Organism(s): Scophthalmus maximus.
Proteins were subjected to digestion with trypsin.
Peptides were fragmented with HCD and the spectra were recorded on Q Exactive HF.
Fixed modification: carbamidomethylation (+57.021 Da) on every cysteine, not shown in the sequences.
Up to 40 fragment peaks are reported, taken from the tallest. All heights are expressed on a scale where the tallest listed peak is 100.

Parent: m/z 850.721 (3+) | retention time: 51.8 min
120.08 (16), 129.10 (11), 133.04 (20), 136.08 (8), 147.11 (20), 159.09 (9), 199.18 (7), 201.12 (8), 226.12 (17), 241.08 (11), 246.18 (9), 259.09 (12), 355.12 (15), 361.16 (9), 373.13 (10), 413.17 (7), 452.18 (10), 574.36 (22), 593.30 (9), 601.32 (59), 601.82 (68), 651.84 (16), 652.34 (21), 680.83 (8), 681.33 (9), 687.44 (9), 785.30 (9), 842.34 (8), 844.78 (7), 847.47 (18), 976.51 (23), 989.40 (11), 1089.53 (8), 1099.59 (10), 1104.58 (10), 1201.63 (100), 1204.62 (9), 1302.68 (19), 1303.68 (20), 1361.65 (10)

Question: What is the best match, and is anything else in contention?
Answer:
1) EENPAN[+0.9840]EGFCVTPQECLGTGLVK (confidence 90%)

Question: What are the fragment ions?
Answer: 120.08 Imm-F, 129.10 y1-H2O, 133.04 Imm-C(cam), 147.11 y1, 201.12 internal VT, 226.12 internal PQ, 241.08 b2-H2O, 246.18 y2, 259.09 b2, 361.16 internal CVT, 373.13 b3, 452.18 b4-H2O, 574.36 y6, 601.32 y11^2, 601.82 y11^2+i, 651.84 y12^2, 652.34 y12^2+i, 687.44 y7, 785.30 b7, 847.47 y8, 976.51 y9, 989.40 b9, 1089.53 y20^2, 1104.58 y10, 1201.63 y11, 1302.68 y12, 1303.68 y12+i

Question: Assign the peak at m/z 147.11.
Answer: Ion y1 is the peak at m/z 147.11: the last residue (K), charge 1+.

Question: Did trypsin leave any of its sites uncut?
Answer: Zero.